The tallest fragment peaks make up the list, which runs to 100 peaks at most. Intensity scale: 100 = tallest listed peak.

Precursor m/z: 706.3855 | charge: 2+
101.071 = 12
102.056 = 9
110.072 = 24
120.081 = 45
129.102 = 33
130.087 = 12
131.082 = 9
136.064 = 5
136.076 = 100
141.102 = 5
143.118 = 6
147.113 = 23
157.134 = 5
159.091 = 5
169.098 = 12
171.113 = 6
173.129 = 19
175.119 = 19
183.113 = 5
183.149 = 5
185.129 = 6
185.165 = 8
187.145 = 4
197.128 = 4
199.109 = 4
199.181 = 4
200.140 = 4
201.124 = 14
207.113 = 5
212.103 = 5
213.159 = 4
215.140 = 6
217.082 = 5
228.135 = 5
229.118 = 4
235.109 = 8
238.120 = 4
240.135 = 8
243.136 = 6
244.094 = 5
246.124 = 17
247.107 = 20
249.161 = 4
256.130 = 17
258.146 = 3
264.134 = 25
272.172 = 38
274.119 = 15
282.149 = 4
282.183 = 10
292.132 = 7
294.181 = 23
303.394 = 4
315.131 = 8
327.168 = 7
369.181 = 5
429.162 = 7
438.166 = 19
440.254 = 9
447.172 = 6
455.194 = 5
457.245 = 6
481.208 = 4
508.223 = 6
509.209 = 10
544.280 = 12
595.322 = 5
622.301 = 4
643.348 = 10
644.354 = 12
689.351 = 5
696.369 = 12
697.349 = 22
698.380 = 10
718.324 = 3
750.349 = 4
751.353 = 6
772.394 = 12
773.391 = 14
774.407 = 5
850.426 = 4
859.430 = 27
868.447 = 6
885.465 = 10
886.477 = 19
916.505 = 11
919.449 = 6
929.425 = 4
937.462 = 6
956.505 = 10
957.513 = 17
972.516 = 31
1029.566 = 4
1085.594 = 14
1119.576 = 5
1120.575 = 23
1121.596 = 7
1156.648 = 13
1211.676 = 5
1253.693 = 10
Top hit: [+57.0215]-TPAILYTYSGLR
Confidence in the match: highly likely
Mods: carbamidomethylation on the N-terminus
Elemental formula: C65H102N16O19
Precursor mass error: +4.1 ppm
Protein's organism: Homo sapiens
Order not shown by the fragments: Y8-L11
Labelled peaks: 175.119 [y1 +R]; 595.322 [y5]; 696.369 [y6 +T]; 859.430 [y7 +Y]; 972.516 [y8 +L]; 1085.594 [y9 +I]; 1156.648 [y10 +A]; 1253.693 [y11 +P]; 256.130 [b2 +[+57.0215]-TP]; 327.168 [b3 +A]; 440.254 [b4 +I]; 238.120 [b2-H2O]; 131.082 [a1]; 228.135 [a2]; 240.135 [internal-SGL-H2O]; 258.146 [internal-SGL]; 282.183 [internal-PAI]; 136.076 [imm(Y)]

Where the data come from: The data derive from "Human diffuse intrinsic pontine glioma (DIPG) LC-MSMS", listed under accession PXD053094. The sample analysed here came from Homo sapiens. Sample conditions: material: anti-Flag immunoprecipitate from whole-cell lysate; extract: Flag affinity pull-down, SDS-PAGE gel bands. Protease used: trypsin. The fragmentation method was HCD, and the measurements were made on Q Exactive HF.